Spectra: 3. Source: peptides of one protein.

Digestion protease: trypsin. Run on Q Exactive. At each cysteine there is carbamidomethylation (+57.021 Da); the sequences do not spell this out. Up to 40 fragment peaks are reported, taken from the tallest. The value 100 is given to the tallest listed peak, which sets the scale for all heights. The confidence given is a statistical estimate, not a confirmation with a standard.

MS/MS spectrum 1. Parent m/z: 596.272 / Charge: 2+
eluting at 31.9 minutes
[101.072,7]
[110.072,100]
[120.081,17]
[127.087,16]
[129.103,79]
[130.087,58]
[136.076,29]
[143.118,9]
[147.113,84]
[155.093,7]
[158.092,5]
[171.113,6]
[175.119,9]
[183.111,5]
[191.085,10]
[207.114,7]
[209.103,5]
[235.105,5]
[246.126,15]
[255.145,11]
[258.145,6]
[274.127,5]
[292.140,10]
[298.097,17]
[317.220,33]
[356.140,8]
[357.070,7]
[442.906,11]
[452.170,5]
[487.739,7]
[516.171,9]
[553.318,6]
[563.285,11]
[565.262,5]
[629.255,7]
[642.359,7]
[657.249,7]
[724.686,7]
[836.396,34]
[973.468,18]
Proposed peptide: M(ox)AHCIMDGLK [very high, 99%]
Peak annotations:
[101.072,7] "none"
[110.072,100] "Imm-H"
[120.081,17] "none"
[127.087,16] "none"
[129.103,79] "y1-H2O"
[130.087,58] "y1-NH3"
[136.076,29] "none"
[143.118,9] "internal GL-CO"
[147.113,84] "y1"
[155.093,7] "none"
[158.092,5] "none"
[171.113,6] "internal GL"
[175.119,9] "none"
[183.111,5] "none"
[191.085,10] "a2"
[207.114,7] "none"
[209.103,5] "internal AH"
[235.105,5] "none"
[246.126,15] "none"
[255.145,11] "none"
[258.145,6] "none"
[274.127,5] "none"
[292.140,10] "b3-CH4SO"
[298.097,17] "internal HC"
[317.220,33] "y3"
[356.140,8] "b3"
[357.070,7] "none"
[442.906,11] "none"
[452.170,5] "b4-CH4SO"
[487.739,7] "none"
[516.171,9] "b4"
[553.318,6] "none"
[563.285,11] "y5"
[565.262,5] "none"
[629.255,7] "b5"
[642.359,7] "none"
[657.249,7] "none"
[724.686,7] "none"
[836.396,34] "y7"
[973.468,18] "y8"

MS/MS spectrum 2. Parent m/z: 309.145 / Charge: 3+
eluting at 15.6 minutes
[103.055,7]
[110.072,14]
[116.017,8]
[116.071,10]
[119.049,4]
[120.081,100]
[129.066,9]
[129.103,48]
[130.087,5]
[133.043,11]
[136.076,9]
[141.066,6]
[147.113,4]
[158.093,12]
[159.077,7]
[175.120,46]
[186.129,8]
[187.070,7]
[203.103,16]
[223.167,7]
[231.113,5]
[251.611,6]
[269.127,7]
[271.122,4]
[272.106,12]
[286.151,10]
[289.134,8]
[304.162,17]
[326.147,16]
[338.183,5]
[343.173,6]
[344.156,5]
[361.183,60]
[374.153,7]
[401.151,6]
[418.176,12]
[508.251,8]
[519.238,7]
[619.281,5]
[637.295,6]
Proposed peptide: CKEFGER [very high, 98%]
Peak annotations:
[103.055,7] "none"
[110.072,14] "none"
[116.017,8] "none"
[116.071,10] "none"
[119.049,4] "none"
[120.081,100] "Imm-F"
[129.066,9] "none"
[129.103,48] "none"
[130.087,5] "none"
[133.043,11] "a1"
[136.076,9] "none"
[141.066,6] "none"
[147.113,4] "none"
[158.093,12] "y1-NH3"
[159.077,7] "internal GE-CO"
[175.120,46] "y1"
[186.129,8] "none"
[187.070,7] "internal GE"
[203.103,16] "none"
[223.167,7] "none"
[231.113,5] "none"
[251.611,6] "none"
[269.127,7] "none"
[271.122,4] "b2-H2O"
[272.106,12] "b2-NH3"
[286.151,10] "y2-H2O"
[289.134,8] "b2"
[304.162,17] "y2"
[326.147,16] "none"
[338.183,5] "none"
[343.173,6] "y3-H2O"
[344.156,5] "y3-NH3"
[361.183,60] "y3"
[374.153,7] "none"
[401.151,6] "b3-NH3"
[418.176,12] "b3"
[508.251,8] "y4"
[519.238,7] "none"
[619.281,5] "y5-H2O"
[637.295,6] "y5"

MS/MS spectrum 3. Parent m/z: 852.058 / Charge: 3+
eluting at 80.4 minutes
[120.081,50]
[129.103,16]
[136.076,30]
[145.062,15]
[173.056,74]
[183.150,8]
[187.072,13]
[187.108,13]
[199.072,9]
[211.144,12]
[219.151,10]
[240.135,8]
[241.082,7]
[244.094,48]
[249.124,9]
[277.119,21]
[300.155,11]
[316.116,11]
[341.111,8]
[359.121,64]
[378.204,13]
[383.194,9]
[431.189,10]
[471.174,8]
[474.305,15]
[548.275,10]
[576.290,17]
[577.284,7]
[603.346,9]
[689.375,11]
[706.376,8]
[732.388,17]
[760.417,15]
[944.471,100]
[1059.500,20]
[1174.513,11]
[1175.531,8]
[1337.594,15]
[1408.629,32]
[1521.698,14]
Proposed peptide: DGADVFEEGLIAYDDPDEEAQKK [very high, 99%]
Peak annotations:
[120.081,50] "Imm-F"
[129.103,16] "y1-H2O"
[136.076,30] "Imm-Y"
[145.062,15] "a2"
[173.056,74] "b2"
[183.150,8] "none"
[187.072,13] "internal AD"
[187.108,13] "none"
[199.072,9] "none"
[211.144,12] "none"
[219.151,10] "none"
[240.135,8] "none"
[241.082,7] "none"
[244.094,48] "b3"
[249.124,9] "internal FE-CO"
[277.119,21] "internal FE"
[300.155,11] "internal EGL"
[316.116,11] "internal EEG"
[341.111,8] "b4-H2O"
[359.121,64] "b4"
[378.204,13] "none"
[383.194,9] "none"
[431.189,10] "none"
[471.174,8] "internal PDEE"
[474.305,15] "y4"
[548.275,10] "none"
[576.290,17] "none"
[577.284,7] "none"
[603.346,9] "y5"
[689.375,11] "none"
[706.376,8] "none"
[732.388,17] "y6"
[760.417,15] "none"
[944.471,100] "y8"
[1059.500,20] "y9"
[1174.513,11] "none"
[1175.531,8] "none"
[1337.594,15] "y11"
[1408.629,32] "y12"
[1521.698,14] "y13"

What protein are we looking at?
Flavodoxin (HMPREF9195_01031, A0AA87TF87, Treponema medium).

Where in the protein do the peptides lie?
MAHCIMDGLK (18-27), DGADVFEEGLIAYDDPDEEAQKK (109-131), CKEFGER (132-138).

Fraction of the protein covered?
40 of 141 residues; coverage 28%.